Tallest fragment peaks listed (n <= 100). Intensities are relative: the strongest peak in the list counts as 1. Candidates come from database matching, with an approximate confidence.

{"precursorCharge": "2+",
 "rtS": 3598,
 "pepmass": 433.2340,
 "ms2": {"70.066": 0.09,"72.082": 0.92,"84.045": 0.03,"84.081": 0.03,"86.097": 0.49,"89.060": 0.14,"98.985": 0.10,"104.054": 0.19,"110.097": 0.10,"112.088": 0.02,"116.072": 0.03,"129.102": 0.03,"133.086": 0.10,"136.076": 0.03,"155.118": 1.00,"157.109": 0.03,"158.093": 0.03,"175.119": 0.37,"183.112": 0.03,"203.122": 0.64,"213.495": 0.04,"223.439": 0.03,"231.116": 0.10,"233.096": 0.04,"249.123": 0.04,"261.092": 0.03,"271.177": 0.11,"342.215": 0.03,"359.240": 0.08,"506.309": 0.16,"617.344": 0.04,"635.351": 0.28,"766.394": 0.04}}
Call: VMEFALR - 99%
Modifications: none | Chemical formula: C39H64N10O10S | Matched intensity: 67% | Bond coverage: 5 of 6 | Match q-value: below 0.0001 | Precursor neutral mass: 864.453 Da
Labelled peaks: y1 at 175.119 | y3 at 359.240 | y4 at 506.309 | y5 at 635.351 | y6 at 766.394 | b2 at 231.116 | y1-H2O at 157.109 | y1-NH3 at 158.093 | y2-NH3 at 271.177 | y3-NH3 at 342.215 | y5-H2O at 617.344 | a2 at 203.122 | internal ME-CO at 233.096 | internal ME at 261.092 | imm. V at 72.082 | imm. E-H2O at 84.045 | imm. L/I at 86.097 | imm. M at 104.054 | imm. R-NH3 at 112.088

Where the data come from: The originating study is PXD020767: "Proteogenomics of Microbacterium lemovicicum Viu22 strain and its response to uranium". The sample under study is from Microbacterium sp. LEw-1055. Digested with trypsin. The mass spectrometer was Q Exactive HF.